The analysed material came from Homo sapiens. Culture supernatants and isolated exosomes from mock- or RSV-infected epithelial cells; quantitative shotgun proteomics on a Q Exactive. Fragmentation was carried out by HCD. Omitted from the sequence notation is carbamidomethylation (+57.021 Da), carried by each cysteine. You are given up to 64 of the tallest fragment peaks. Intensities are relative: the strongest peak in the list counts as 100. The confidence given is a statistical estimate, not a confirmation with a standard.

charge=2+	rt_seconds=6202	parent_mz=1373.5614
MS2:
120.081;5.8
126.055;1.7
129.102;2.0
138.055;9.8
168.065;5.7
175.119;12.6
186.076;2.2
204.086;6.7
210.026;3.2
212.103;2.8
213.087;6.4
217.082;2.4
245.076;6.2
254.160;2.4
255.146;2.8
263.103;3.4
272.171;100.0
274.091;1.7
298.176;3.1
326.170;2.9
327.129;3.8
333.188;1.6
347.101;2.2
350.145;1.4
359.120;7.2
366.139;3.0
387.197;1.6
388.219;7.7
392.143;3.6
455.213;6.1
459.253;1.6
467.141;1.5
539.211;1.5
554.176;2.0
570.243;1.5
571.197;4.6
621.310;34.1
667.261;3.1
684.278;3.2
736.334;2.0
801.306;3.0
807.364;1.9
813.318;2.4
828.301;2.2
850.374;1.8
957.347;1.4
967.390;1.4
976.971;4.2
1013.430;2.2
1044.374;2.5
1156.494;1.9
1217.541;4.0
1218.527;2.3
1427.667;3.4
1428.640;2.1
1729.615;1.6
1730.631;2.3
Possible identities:
* DENPDIECADCPIGFYNDPHDPR (almost certain, 99%)
PTMs: only the fixed ones
Calculated mass: 2745.1071 Da
Share of listed intensity explained: 73%
Source protein: Laminin subunit gamma-2 (LAMC2, Q13753)
Residues whose order the peaks leave open: D1-E2, P4-D5, C8-A9, D10-C11, P12-I13, G14-F15, P19-H20
Peak assignments:
y1+	175.119
y2+	272.171
y3+	387.197
y5+	621.310
y6+	736.334
y7+	850.374
y8+	1013.430
y10+	1217.541
y12+	1427.667
y16++	967.390
b2+	245.076
b3+	359.120
b5+	571.197
b6+	684.278
b7+	813.318
b9+	1044.374
y2-H2O+	254.160
y2-NH3+	255.146
b5-NH3+	554.176
b6-NH3+	667.261
a2+	217.082
internal-NP	212.103
internal-PD	213.087
internal-PDI	326.170
internal-NPD	327.129
internal-CAD	347.101
internal-DPH	350.145
internal-PDIE	455.213
immonium F	120.081